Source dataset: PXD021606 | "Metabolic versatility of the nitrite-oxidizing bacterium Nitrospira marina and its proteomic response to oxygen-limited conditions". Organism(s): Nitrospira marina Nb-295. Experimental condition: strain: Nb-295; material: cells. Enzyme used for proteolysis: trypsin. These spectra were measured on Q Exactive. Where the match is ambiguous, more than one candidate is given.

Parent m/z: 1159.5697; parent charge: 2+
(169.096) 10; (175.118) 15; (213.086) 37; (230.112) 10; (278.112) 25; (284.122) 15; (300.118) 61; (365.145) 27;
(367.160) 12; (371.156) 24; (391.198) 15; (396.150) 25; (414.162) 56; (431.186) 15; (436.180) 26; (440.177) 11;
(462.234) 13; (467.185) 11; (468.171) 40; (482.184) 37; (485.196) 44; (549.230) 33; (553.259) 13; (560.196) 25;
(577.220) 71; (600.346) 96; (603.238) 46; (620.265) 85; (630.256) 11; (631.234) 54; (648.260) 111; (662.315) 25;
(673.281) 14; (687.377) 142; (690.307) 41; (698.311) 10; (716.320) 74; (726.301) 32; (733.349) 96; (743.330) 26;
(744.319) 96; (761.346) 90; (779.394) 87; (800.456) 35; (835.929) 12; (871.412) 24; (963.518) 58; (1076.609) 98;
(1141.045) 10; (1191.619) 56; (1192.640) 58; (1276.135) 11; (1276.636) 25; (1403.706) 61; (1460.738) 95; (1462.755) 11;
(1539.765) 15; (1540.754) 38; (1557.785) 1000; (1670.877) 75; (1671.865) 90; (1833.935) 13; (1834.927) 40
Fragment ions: y1 +R 175.118 | y5 600.346 | y6 +S 687.377 | y7 +I 800.456 | y8 +Y 963.518 | y9 +I 1076.609 | y10 +D 1191.619 | y12 +PD 1403.706 | y13 +G 1460.738 | y14 +P 1557.785 | y14^2 779.394 | y15 +L 1670.877 | y15^2 835.929 | y16 +Y 1833.935 | b2 +AP 169.096 | b3 +D 284.122 | b4 +S 371.156 | b5 +N 485.196 | b6 +Y 648.260 | b7 +L 761.346 | y14-H2O 1539.765 | y14-NH3 1540.754 | b5-H2O 467.185 | b5-NH3 468.171 | b6-H2O 630.256 | b6-NH3 631.234 | b7-H2O 743.330 | b7-NH3 744.319 | a6 620.265 | a7 733.349 | internal-PD 213.086 | internal-NY 278.112 | internal-PDS 300.118 | internal-SNY 365.145 | internal-PGPD 367.160 | internal-NYL 391.198 | internal-PDSN 414.162 | internal-PGPDD 482.184 | internal-PDSNY 577.220 | internal-PDSNYL 690.307
Best candidate: APDSNYLPGPDDIYISPSQIR (very strong)
Calculated monoisotopic mass: 2317.1226 Da
Intensity explained: 82%
Backbone bonds with an ion: 15 of 20
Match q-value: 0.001
Observed mass: 2317.125 Da
Order taken from the database: A1-P2, P10-D11, P17-I20